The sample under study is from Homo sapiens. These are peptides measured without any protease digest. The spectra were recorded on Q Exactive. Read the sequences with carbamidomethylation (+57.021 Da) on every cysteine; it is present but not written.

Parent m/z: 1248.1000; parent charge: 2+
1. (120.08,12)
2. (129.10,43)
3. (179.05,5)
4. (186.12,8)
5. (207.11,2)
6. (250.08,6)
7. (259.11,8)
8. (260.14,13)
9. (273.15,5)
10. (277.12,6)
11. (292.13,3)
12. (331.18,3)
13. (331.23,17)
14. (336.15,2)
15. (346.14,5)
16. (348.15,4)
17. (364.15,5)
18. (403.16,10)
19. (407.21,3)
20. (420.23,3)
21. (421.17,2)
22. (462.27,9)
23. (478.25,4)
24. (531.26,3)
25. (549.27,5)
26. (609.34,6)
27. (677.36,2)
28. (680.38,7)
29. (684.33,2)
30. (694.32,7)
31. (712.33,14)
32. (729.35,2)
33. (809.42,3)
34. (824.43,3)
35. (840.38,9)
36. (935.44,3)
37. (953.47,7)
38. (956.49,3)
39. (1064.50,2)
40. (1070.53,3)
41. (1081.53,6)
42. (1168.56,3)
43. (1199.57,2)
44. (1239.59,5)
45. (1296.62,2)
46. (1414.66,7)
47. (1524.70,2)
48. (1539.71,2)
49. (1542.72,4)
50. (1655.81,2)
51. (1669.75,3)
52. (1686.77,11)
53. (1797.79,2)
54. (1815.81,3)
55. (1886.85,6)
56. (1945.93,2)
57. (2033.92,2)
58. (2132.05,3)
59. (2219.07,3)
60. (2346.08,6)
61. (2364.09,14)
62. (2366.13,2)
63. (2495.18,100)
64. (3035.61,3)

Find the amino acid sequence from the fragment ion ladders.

The precursor m/z of 1248.1000 at charge 2+ translates to a neutral mass of 2494.185 Da.

y series read C-terminus first; origin at water plus a proton (19.018):
y(n) 331.23: +312.21 = a mass that would fit R + R
y(n) 462.27: +131.04 = M
y(n) 609.34: +147.07 = F
y(n) 680.38: +71.04 = A
y(n) 809.42: +129.04 = E
y(n) 956.49: +147.07 = F
y(n) 1070.53: +114.04 = N
y(n) 1199.57: +129.04 = E
y(n) 1414.66: +215.09 = a gap consistent with N + T, or Q + S
y(n) 1542.72: +128.06 = Q
y(n) 1655.81: +113.09 = L/I
y(n) 2132.05: +476.24 = an open gap
y(n) 2219.07: +87.02 = S
y(n) 2366.13: +147.06 = F
Going from the last y ion to the whole peptide (MH+): 129.06 = an open gap

b series (read from the N-terminus; start 1.007, a proton):
b2 277.12: +276.11 = a gap consistent with E + F
b3 364.15: +87.03 = S
b4 421.17: +57.02 = G
b5 549.27: +128.10 = K
b6 712.33: +163.06 = Y
b7 840.38: +128.05 = Q
b8 953.47: +113.09 = L/I
b9 1081.53: +128.06 = Q
b10 1168.56: +87.03 = S
b11 1296.62: +128.06 = Q
b13 1539.71: +243.09 = a gap consistent with D + Q, or E + N, or G + W
b14 1686.77: +147.06 = F
b15 1815.81: +129.04 = E
b16 1886.85: +71.04 = A
b17 2033.92: +147.07 = F
b(n) 2364.09: +330.17 = an open gap
From: last b ion; to: whole peptide (MH+ - H2O); difference: 113.09 = L/I

Given the precursor mass, the b ion at 2364.09 and the y ion at 331.23 break bonds that are 199.12 apart: a gap consistent with A + K

Reading, N- to C-terminus: [gap 129.06]FSGKYQLQSQENFEAFM[gap 199.12]L (unresolved stretches are given as masses). L is written for L/I.

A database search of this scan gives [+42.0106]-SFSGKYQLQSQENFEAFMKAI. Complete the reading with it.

Gap 129.06 -> [+42.0106]-S (129.043)
Gap 199.12 -> KA (199.132)
Calculated mass 2494.184 Da; observed 2494.185 Da.

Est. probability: 99%
Fragment assignments: y3 at 331.23, y4 at 462.27, y5 at 609.34, y6 at 680.38, y7 at 809.42, y8 at 956.49, y9 at 1070.53, y10 at 1199.57, y12 at 1414.66, y13 at 1542.72, y14 at 1655.81, y18 at 2132.05, y19 at 2219.07, y20 at 2366.13, b2 at 277.12, b3 at 364.15, b4 at 421.17, b5 at 549.27, b6 at 712.33, b7 at 840.38, b8 at 953.47, b9 at 1081.53, b10 at 1168.56, b11 at 1296.62, b13 at 1539.71, b14 at 1686.77, b15 at 1815.81, b16 at 1886.85, b17 at 2033.92, b20 at 2364.09, y13-H2O at 1524.70, b2-H2O at 259.11, b3-H2O at 346.14, b4-H2O at 403.16, b5-H2O at 531.26, b6-H2O at 694.32, b9-NH3 at 1064.50, b14-NH3 at 1669.75, b15-H2O at 1797.79, b20-H2O at 2346.08, a3 at 336.15, a6 at 684.33, precursor-NH3++ at 1239.59, precursor at 2495.18, GK internal at 186.12, MK internal at 260.14, SGK internal at 273.15, YQ internal at 292.13, MKA internal at 331.18, FEA internal at 348.15, FMK internal at 407.21, KYQ internal at 420.23, AFMK internal at 478.25, imm. F at 120.08